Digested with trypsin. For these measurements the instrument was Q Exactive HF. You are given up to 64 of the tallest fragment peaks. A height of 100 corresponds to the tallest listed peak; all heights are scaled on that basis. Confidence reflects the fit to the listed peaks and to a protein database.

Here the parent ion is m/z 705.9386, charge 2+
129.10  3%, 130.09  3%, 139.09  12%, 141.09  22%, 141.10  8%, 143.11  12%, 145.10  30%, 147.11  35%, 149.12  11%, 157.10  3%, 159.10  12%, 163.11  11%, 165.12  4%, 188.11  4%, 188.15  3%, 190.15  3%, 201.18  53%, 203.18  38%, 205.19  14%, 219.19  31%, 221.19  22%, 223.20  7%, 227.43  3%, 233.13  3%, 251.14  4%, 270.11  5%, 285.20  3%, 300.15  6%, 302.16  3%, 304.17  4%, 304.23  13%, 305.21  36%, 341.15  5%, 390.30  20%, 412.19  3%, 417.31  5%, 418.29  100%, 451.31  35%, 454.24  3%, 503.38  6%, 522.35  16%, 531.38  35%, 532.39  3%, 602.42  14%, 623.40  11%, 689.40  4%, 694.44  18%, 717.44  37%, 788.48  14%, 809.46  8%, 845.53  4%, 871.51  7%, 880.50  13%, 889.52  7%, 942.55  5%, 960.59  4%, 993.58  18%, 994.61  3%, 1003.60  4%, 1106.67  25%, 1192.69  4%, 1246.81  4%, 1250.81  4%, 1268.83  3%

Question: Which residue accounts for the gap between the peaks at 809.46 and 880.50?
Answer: A gap of 71.04 fits alanine (A), residue mass 71.04.

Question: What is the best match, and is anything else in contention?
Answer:
1) [iTRAQ8plex]-ILADATAK[iTRAQ8plex]	near certain

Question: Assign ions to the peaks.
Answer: 300.15 -> LAD internal, 305.21 -> intact tag, 390.30 -> a1, 418.29 -> b1, 451.31 -> y1, 503.38 -> a2, 522.35 -> y2, 531.38 -> b2, 602.42 -> b3, 623.40 -> y3, 694.44 -> y4, 717.44 -> b4, 788.48 -> b5, 809.46 -> y5, 871.51 -> b6-H2O, 880.50 -> y6, 889.52 -> b6, 942.55 -> b7-H2O, 993.58 -> y7

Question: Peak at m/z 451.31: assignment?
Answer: That peak, m/z 451.31, is y1: the last residue (K), charge 1+.

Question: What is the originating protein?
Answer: Talin 1 (TLN1, A0A452DTD0), residues 879 to 886 (other genes whose proteins hold it: 1).

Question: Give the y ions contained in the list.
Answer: y1, y2, y3, y4, y5, y6 and y7.

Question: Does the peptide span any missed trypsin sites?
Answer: No missed sites.